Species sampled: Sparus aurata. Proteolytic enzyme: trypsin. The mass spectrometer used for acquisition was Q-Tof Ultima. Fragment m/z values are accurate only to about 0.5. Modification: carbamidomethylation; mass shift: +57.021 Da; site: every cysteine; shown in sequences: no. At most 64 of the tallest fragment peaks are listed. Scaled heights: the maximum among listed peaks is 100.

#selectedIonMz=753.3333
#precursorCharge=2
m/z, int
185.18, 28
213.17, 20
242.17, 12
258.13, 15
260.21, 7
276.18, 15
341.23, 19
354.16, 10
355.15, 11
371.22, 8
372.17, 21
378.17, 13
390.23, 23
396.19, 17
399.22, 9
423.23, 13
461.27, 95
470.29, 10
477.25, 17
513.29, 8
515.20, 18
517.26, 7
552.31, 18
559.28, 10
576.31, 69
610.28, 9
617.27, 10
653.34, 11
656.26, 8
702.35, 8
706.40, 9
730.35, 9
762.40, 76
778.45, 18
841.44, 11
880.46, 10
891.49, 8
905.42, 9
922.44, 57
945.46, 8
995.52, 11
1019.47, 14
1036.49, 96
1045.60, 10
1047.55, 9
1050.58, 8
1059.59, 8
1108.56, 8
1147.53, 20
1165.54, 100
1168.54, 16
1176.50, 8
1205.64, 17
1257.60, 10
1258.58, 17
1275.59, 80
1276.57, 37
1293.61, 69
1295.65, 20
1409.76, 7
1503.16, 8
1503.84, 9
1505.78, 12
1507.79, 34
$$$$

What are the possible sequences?
VIQENCWDANTR
Estimated probability: 99%

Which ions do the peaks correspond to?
{"a2": 185.18, "b2": 213.17, "y2-H2O": 258.13, "y2": 276.18, "b3": 341.23, "y3-H2O": 372.17, "y3": 390.23, "y4": 461.27, "b4": 470.29, "y5-NH3": 559.28, "y5": 576.31, "y6": 762.40, "y7-NH3": 905.42, "y7": 922.44, "y8-NH3": 1019.47, "y8": 1036.49, "b8": 1045.60, "y9-H2O": 1147.53, "y9": 1165.54, "y10": 1293.61}

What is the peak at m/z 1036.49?
m/z 1036.49 is assigned as y8, that is, the last 8 residues (NCWDANTR), charge 1+.

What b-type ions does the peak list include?
b2, b3, b4 and b8.